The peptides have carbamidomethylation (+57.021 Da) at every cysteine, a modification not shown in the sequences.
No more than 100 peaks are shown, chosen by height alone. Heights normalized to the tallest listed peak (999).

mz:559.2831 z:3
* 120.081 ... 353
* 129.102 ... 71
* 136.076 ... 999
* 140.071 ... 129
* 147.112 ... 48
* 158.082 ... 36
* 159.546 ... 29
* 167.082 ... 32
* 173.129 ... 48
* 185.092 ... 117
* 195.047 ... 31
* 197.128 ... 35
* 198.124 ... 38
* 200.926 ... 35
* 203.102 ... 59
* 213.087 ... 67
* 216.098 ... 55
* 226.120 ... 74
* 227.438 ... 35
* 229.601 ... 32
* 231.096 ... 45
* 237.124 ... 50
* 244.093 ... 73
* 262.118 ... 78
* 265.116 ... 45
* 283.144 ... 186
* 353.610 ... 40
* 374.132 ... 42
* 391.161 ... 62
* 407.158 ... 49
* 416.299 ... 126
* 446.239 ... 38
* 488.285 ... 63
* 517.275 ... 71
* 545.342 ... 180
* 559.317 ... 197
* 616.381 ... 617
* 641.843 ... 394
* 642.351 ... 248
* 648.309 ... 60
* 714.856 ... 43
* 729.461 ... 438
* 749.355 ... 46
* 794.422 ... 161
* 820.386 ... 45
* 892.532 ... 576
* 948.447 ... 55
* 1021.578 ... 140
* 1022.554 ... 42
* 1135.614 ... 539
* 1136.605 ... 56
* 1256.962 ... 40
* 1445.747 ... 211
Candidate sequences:
- ETYFNEYLAELRK | 0.99
Mods: none | Chemical formula: C77H114N18O24 | Calculated mass: 1674.8253 Da | Precursor error: +1.3 ppm | Intensity explained: 71% | Measured neutral mass: 1674.827 Da | Residues the ladder does not order: E1-T2, L11-R12
Ion assignments: y1 147.112, y3 416.299, y4 545.342, y5 616.381, y6 729.461, y7 892.532, y8 1021.578, y9 1135.614, y10++ 641.843, y11 1445.747, b2 231.096, y1-H2O 129.102, y11-NH3++ 714.856, b2-H2O 213.087, a2 203.102, NE-CO internal 216.098, NE internal 244.093, FN internal 262.118, FNE internal 391.161, NEY internal 407.158, imm(F) 120.081, imm(Y) 136.076

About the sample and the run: The study's record names Spodoptera frugiperda and Trichoplusia ni. Sample details: strain: High Five; material: cells; extract: tryptic peptides, high pH reversed-phase prefractionated; method: MaxQuant Andromeda peak list, HCD FTMS. The proteins underwent trypsin digestion. Note that fragments of known charge are reported as if singly charged.